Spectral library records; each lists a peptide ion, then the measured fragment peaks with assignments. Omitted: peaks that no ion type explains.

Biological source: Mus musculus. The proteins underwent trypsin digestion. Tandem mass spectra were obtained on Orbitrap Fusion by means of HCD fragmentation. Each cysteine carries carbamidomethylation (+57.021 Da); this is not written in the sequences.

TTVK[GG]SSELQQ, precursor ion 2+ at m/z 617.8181
130.05 = 54 y1-NH3, 147.08 = 100 y1, 175.11 = 37 a2, 185.09 = 31 b2-H2O, 203.10 = 41 b2, 242.15 = 17 int(LQ)
257.12 = 47 y2-H2O, 258.11 = 56 y2-NH3, 275.13 = 22 y2, 284.16 = 22 b3-H2O, 286.10 = 6 int(SSE-H2O), 304.11 = 13 int(SSE)
330.18 = 12 int(K[GG]S), 342.21 = 9 int(VK[GG]), 371.19 = 15 y3-NH3, 388.22 = 8 y3, 417.20 = 13 int(SSEL), 429.25 = 6 int(VK[GG]S)
443.26 = 6 int(TVK[GG]), 458.23 = 5 y7-H2O++, 544.31 = 16 b4, 546.25 = 19 int(K[GG]SSE), 631.34 = 12 b5, 829.41 = 13 b7-H2O
847.42 = 21 b7, 916.44 = 13 y7-NH3, 933.47 = 20 y7, 942.49 = 10 b8-H2O, 960.50 = 17 b8, 1015.51 = 8 y8-NH3
1032.53 = 12 y8, 1070.54 = 6 b9-H2O, 1088.55 = 7 b9
Estimated confidence: very high, 99%

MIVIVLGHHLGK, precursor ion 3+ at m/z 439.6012
104.05 = 19 imm M, 110.07 = 8 imm H, 129.10 = 11 y1-H2O, 130.09 = 7 y1-NH3, 147.11 = 12 y1, 185.16 = 68 int(IV-CO)
204.13 = 9 y2, 213.16 = 52 int(IV), 217.14 = 100 a2, 245.13 = 20 b2, 251.15 = 8 int(HL), 275.12 = 3 int(HH)
308.17 = 4 int(LGH), 312.23 = 8 int(VIV), 317.22 = 6 y3, 324.68 = 4 y6++, 326.24 = 6 int(IVI), 332.15 = 6 int(GHH)
344.20 = 4 b3, 381.23 = 10 y7++, 430.76 = 11 y8++, 445.23 = 14 int(LGHH), 454.28 = 23 y4, 487.30 = 8 y9++
591.33 = 9 y5, 648.36 = 38 y6, 761.44 = 43 y7, 860.51 = 38 y8, 973.59 = 9 y9
Estimated confidence: very high, 99%

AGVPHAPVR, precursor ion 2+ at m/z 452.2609
110.07 = 16 imm H, 141.10 = 10 int(AP-CO), 169.10 = 5 int(AP), 175.12 = 18 y1, 207.12 = 9 int(PH-CO), 209.10 = 7 int(HA)
228.13 = 4 b3, 235.12 = 44 int(PH), 290.17 = 60 y5++, 306.16 = 7 int(PHA), 338.70 = 65 y6++, 354.21 = 6 y3-NH3
371.24 = 29 y3, 425.25 = 4 y4-NH3, 442.28 = 68 y4, 579.34 = 42 y5, 676.39 = 100 y6
Estimated confidence: very high, 99%

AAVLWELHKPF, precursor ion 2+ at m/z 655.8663
110.07 = 22 imm H, 115.09 = 13 a2, 120.08 = 14 imm F, 143.08 = 32 b2, 159.09 = 14 imm W, 242.15 = 100 b3
263.14 = 74 y2, 327.24 = 9 a4, 355.23 = 16 b4, 379.25 = 22 int(LHK), 380.19 = 19 int(ELH), 391.24 = 30 y3
429.21 = 16 int(LWE), 508.29 = 28 int(ELHK), 528.29 = 24 y4, 535.30 = 16 y8++, 541.31 = 6 b5, 641.38 = 11 y5
670.36 = 9 b6, 770.42 = 18 y6, 920.50 = 8 b8, 956.50 = 42 y7, 1048.59 = 22 b9, 1069.58 = 17 y8
Estimated confidence: very high, 99%

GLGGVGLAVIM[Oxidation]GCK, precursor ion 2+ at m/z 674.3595
129.10 = 14 y1-H2O, 143.12 = 44 a2, 147.11 = 11 y1, 171.11 = 20 b2, 228.13 = 7 b3, 257.16 = 13 a4
261.13 = 6 int(IM[Oxidation]), 271.14 = 17 int(GGVG), 285.15 = 21 b4, 307.14 = 9 y2, 341.22 = 7 int(VGLA), 356.23 = 58 a5
364.17 = 20 y3, 384.22 = 10 b5, 413.25 = 10 a6, 441.24 = 8 b6, 447.20 = 18 y4-CH4SO, 511.20 = 27 y4
536.33 = 6 b7-H2O, 560.29 = 22 y5-CH4SO, 624.28 = 29 y5, 659.36 = 19 y6-CH4SO, 723.36 = 22 y6, 730.39 = 38 y7-CH4SO
794.39 = 56 y7, 843.48 = 9 y8-CH4SO, 900.49 = 81 y9-CH4SO, 907.47 = 12 y8, 964.49 = 100 y9, 999.56 = 7 y10-CH4SO
1063.56 = 9 y10, 1113.60 = 17 y12-CH4SO, 1120.57 = 8 y11, 1177.61 = 18 y12
Estimated confidence: very high, 99%